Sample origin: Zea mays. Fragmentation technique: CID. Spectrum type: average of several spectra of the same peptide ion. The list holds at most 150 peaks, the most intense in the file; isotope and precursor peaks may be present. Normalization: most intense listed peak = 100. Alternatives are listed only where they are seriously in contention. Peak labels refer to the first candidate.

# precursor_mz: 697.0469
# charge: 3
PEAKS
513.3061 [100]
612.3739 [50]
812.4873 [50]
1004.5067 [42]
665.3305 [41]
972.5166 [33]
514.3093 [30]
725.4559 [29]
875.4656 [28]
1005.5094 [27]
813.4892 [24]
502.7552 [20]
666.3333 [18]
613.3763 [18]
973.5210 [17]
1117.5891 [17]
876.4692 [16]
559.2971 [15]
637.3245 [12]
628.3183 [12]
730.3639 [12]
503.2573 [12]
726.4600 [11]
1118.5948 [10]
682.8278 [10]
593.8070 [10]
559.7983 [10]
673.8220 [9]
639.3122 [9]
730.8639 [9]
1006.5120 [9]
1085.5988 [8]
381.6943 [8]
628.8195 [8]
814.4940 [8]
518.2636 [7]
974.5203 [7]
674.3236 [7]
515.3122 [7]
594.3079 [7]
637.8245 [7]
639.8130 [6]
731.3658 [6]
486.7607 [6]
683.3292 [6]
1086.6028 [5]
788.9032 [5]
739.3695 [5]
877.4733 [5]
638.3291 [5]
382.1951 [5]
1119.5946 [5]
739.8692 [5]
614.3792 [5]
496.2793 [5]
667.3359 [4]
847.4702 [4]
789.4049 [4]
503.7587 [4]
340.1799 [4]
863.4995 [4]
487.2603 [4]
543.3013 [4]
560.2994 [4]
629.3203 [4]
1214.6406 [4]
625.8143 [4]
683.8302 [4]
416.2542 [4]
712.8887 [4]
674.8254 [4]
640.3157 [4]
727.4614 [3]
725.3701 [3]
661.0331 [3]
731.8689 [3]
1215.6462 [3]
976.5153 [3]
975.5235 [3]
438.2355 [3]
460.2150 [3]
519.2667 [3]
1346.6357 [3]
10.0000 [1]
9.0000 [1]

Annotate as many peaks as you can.
416.2542  y3
513.3061  y4
612.3739  y5
725.4559  y6
812.4873  y7
972.5166  y8
486.7607  y8^2+
1085.5988  y9
543.3013  y9^2+
1214.6406  y10
712.8887  y12^2+
518.2636  b4
665.3305  b5
381.6943  b6^2+
875.4656  b7
438.2355  b7^2+
1004.5067  b8
502.7552  b8^2+
1117.5891  b9
559.2971  b9^2+
639.3122  b10^2+
682.8278  b11^2+
739.3695  b12^2+
788.9032  b13^2+
496.2793  y4-NH3
1346.6357  b11-H2O
673.8220  b11-H2O^2+
730.3639  b12-H2O^2+
847.4702  a7
976.5153  a8
340.1799  int(PIE)
460.2150  int(C(cam)SLV)
382.1951  b6^2+ 13C
487.2603  y8^2+ 13C
503.2573  b8^2+ 13C
503.7587  b8^2+ 13C2
514.3093  y4 13C
515.3122  y4 13C2
519.2667  b4 13C
559.7983  b9^2+ 13C
560.2994  b9^2+ 13C2
613.3763  y5 13C
614.3792  y5 13C2
639.8130  b10^2+ 13C
640.3157  b10^2+ 13C2
666.3333  b5 13C
667.3359  b5 13C2
674.3236  b11-H2O^2+ 13C
674.8254  b11-H2O^2+ 13C2
683.3292  b11^2+ 13C
683.8302  b11^2+ 13C2
726.4600  y6 13C
727.4614  y6 13C2
730.8639  b12-H2O^2+ 13C
731.3658  b12-H2O^2+ 13C2
731.8689  b12-H2O^2+ 13C3
739.8692  b12^2+ 13C
789.4049  b13^2+ 13C
813.4892  y7 13C
814.4940  y7 13C2
876.4692  b7 13C
877.4733  b7 13C2
973.5210  y8 13C
974.5203  y8 13C2
975.5235  y8 13C3
1005.5094  b8 13C
1006.5120  b8 13C2
1086.6028  y9 13C
1118.5948  b9 13C
1119.5946  b9 13C2
1215.6462  y10 13C

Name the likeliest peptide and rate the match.
RPTYFPIELC(cam)SLVPLQR [0.99]

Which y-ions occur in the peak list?
y3, y4, y5, y6, y7, y8, y9, y10 and y12.

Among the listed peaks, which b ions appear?
b4, b5, b6, b7, b8, b9, b10, b11, b12 and b13.

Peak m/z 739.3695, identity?
The annotation at m/z 739.3695 is b12^2+, which stands for the first 12 residues (RPTYFPIELCSL), charge 2+.

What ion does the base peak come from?
The peak at m/z 513.3061 is the ion y4, which here means the last 4 residues (PLQR), charge 1+.